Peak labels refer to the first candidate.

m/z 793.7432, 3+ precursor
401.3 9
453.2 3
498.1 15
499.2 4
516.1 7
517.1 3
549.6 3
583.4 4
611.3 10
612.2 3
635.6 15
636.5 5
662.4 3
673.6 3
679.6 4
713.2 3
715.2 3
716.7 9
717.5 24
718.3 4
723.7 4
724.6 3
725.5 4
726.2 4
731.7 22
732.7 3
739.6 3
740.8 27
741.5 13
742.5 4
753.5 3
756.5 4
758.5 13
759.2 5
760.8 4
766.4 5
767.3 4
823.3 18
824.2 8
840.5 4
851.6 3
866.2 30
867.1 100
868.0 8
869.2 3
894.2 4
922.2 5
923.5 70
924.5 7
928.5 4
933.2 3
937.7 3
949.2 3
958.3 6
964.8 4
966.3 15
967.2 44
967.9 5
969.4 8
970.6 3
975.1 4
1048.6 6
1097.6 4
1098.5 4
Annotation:
- 741.5: y(6)
- 840.5: y(7) +V
- 717.5: y(12)++
- 867.1: y(15)++ +SVL
- 923.5: y(16)++ +I
- 967.2: y(17)++ +S
- 1048.6: y(18)++ +Y
- 731.7: y(19)+++ +P
- 928.5: b(9)-H2O
- 742.5: y(6) iso1
Ranking:
1. EGPYSISVLYGDEEVPR(+6.02)SPFK(+4.03), 99%
Mods: a heavy SILAC label on R17 and a SILAC label on K21 | Molecular formula: C102[13C]6H157[2H]4N25O35 | Calculated monoisotopic mass: 2378.2039 Da | Precursor error: +1.6 ppm | Share of listed intensity explained: 46% | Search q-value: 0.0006 | Taxon: Homo sapiens | Measured neutral mass: 2378.208 Da | Order not shown by the fragments: E1-G2, S7-L9, Y10-E14, P16-K21

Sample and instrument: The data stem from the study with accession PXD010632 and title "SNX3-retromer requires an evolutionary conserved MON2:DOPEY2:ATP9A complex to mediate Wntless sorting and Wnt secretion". Sampled organism(s): Homo sapiens. Sample conditions: strain: RPE-1; material: cell lysate; extract: GFP nanotrap immunoprecipitation; silac channels: GFP (light), GFP-SNX3 (medium), GFP-SNX12 (heavy). The proteins underwent trypsin digestion. The spectra come from LTQ Orbitrap Velos, and fragmentation was by CID. Fragment masses are of low resolution, good to about 0.5 m/z.